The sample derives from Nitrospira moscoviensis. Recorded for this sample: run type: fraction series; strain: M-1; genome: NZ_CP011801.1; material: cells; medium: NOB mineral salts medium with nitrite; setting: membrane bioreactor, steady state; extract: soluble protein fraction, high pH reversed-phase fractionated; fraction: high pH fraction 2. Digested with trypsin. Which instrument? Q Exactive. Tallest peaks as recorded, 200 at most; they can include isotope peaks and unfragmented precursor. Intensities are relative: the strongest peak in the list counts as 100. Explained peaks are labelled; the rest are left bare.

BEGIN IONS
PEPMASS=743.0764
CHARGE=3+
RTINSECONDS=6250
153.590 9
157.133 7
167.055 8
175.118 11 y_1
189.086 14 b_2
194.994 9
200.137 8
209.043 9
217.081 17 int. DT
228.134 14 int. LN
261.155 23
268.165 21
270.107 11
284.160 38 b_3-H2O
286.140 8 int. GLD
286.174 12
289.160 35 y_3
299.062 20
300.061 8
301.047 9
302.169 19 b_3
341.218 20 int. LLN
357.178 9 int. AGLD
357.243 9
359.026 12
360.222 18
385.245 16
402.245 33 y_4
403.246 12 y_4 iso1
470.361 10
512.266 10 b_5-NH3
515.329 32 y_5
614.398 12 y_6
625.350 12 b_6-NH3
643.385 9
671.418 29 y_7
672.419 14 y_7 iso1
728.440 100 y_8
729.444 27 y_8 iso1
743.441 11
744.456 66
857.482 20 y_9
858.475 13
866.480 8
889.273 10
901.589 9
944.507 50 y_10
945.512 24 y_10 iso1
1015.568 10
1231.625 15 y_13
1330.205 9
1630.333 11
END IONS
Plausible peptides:
1) STLLNIIAGLDTASEGGVLLGGR [99%]
Elemental formula: C96H167N27O33
Precursor error: -6.5 ppm
Cleavages seen: 12 of 22
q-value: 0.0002
Order not fixed by the main ion series: S1-T2, L4-L10, D11-A13